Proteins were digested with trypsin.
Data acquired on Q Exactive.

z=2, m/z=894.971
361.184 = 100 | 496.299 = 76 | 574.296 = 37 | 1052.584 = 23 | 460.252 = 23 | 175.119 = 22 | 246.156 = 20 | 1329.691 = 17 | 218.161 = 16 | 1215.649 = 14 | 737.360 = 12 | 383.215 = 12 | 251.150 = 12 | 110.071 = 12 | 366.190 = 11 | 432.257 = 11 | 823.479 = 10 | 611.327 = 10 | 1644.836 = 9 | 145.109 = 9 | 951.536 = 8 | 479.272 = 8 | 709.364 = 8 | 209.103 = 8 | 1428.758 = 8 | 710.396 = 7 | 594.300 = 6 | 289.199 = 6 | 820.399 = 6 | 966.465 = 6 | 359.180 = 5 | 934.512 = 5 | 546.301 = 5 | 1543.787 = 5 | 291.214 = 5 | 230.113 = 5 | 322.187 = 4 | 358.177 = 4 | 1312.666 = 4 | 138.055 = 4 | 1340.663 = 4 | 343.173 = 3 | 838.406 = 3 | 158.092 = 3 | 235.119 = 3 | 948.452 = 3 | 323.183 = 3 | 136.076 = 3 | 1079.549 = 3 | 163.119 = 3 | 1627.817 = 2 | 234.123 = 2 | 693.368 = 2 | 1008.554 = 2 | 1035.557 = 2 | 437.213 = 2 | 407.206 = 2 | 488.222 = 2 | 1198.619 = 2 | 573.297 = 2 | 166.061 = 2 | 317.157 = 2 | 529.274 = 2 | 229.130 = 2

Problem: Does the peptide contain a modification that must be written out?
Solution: Yes, it bears an iTRAQ 4-plex tag on the N-terminus.

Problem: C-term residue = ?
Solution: Arginine, written R.

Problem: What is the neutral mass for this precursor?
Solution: Computed: 1787.927 Da. Method: (m/z − 1.00728) × 2.

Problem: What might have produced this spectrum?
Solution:
* (+144.10)-TDVNYTQLVDLHAR	0.99

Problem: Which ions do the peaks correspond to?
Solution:
b2	361.184
y4	496.299
b4	574.296
y9	1052.584
b3	460.252
y1	175.119
b1	246.156
y11	1329.691
a1	218.161
y10	1215.649
b5	737.360
y3	383.215
int. LH	251.150
H immonium	110.071
y3-NH3	366.190
a3	432.257
y7	823.479
y5	611.327
cleaved tag	145.109
y8	951.536
y4-NH3	479.272
a5	709.364
int. HA	209.103
y12	1428.758
y6	710.396
y5-NH3	594.300
b6-H2O	820.399
b7	966.465
y8-NH3	934.512
a4	546.301
b12	1543.787
int. TQ	230.113
int. LHA	322.187
y11-NH3	1312.666
b2-H2O	343.173
b6	838.406
y1-NH3	158.092
b7-H2O	948.452
Y immonium	136.076
b8	1079.549
y6-NH3	693.368
y9-NH3	1035.557
int. DLHA	437.213
y10-NH3	1198.619
y2-NH3	229.130

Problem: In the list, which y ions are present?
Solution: y1, y3, y4, y5, y6, y7, y8, y9, y10, y11 and y12.

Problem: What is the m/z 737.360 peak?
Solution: Identity of m/z 737.360: b5 - the first 5 residues (TDVNY), charge 1+.

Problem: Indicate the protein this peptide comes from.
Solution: Phospholipid hydroperoxide glutathione peroxidase GPX4 (Gpx4, O70325), residues 76 to 89 (shared; other genes: 1).

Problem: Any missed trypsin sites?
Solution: No missed sites.